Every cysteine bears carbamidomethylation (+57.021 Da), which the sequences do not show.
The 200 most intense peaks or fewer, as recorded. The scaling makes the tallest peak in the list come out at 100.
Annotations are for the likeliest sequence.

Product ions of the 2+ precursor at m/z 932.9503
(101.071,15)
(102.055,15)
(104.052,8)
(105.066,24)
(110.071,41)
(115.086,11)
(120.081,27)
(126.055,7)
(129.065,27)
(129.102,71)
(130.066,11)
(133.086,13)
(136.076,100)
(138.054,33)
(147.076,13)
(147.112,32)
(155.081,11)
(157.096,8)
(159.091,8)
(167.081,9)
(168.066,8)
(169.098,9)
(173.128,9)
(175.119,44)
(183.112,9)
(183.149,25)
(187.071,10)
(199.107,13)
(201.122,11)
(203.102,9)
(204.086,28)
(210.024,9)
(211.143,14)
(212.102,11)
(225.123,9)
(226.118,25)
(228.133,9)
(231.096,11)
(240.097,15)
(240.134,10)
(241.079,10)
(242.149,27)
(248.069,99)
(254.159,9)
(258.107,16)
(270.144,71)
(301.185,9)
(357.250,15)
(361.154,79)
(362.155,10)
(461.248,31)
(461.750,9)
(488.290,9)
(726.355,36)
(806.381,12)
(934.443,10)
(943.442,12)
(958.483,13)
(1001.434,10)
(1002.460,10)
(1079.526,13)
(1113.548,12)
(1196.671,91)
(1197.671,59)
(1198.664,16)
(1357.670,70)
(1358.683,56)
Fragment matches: b2 248.069; b3 361.154; y1-H2O 129.102; y12 1357.670; y12 iso1 1358.683; imm H 110.071; y1 147.112; imm F 120.081; y3 357.250; y7 806.381; y8 943.442; y10 1113.548; b3 iso1 362.155; y4 488.290; imm M 104.052
Best hit: SCLFPFGLHCTGMPIK
Match confidence: 0.99
Close rivals: none in contention
Molecular formula: C84H129N21O21S3 | Calculated mass: 1863.8834 Da | Mass error: +1.4 ppm | Bonds covered: 9 of 15 | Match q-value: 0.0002 | Taxon: Mus musculus | Precursor neutral mass: 1863.886 Da

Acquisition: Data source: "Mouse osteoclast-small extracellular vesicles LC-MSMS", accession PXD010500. Taxon: Mus musculus. Recorded for this sample: strain: RAW264.7; material: small extracellular vesicles from maturing osteoclasts; treatment: RANKL 100 ng/mL and M-CSF 10 ng/mL; medium: alpha-MEM with 10% FBS; extract: 100,000 g pellet, tryptic digest. Proteins were subjected to digestion with trypsin. These spectra were measured on Q Exactive.